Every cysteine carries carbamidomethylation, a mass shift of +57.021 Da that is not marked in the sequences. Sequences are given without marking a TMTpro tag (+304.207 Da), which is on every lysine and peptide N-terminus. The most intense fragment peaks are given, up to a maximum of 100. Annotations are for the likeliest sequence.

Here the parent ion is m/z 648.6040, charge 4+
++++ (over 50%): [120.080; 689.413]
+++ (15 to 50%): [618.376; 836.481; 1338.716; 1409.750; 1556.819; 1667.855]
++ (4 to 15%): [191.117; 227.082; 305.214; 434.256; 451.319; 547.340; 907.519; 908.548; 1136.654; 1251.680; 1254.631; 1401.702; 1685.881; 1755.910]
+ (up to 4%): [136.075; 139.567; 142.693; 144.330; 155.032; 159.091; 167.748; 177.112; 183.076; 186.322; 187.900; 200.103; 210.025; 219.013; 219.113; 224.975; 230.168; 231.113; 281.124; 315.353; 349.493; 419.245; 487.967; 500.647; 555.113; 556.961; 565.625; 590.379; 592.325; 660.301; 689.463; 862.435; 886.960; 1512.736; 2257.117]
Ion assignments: 120.080 [imm F], 191.117 [AF-CO internal], 200.103 [AQ internal], 219.113 [AF internal], 305.214 [intact tag], 434.256 [b1+], 451.319 [y1+], 547.340 [b2+], 590.379 [a3+], 618.376 [b3+], 689.413 [b4+], 836.481 [b5+], 907.519 [b6+], 908.548 [y5+], 1136.654 [y7+], 1251.680 [y8+], 1338.716 [y9+], 1409.750 [y10+], 1556.819 [y11+], 1667.855 [y12-NH3+], 1755.910 [y13+]
Match: ELAAFAQFASDLDEATRK 99%
PTMs: only the fixed ones
Monoisotopic mass: 2590.3888 Da
Error: -0.7 ppm
Neutral mass: 2590.387 Da
Residues whose order the peaks leave open: L12-D13, E14-R17

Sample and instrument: Proteolysis was carried out with trypsin. The instrument used was Orbitrap Exploris 480. Note that fragments of known charge are reported as if singly charged.